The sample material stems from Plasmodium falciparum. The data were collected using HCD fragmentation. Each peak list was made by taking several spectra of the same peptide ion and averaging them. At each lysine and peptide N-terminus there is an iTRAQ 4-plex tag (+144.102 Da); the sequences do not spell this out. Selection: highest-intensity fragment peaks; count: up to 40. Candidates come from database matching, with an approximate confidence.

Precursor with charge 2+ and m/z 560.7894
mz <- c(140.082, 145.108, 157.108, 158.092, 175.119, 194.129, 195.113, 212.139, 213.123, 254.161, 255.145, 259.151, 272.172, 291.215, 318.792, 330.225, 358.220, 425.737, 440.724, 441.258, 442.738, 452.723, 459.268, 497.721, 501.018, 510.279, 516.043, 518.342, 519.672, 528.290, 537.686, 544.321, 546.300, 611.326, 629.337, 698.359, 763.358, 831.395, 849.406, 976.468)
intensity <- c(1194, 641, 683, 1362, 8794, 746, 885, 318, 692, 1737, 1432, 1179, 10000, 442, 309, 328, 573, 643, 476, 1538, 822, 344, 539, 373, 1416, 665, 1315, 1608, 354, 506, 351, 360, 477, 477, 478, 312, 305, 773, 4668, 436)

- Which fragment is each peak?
  175.119 is y1 +R | 272.172 is y2 +P | 763.358 is y7 | 259.151 is b1 +N | 358.220 is b2 +V | 459.268 is b3 +T | 546.300 is b4 +S | 849.406 is b7 +TSD | 157.108 is y1-H2O | 158.092 is y1-NH3 | 254.161 is y2-H2O | 255.145 is y2-NH3 | 441.258 is b3-H2O | 528.290 is b4-H2O | 629.337 is b5-H2O | 831.395 is b7-H2O | 330.225 is a2 | 145.108 is intact tag

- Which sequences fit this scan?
  NVTSTSDPR (confidence 99%)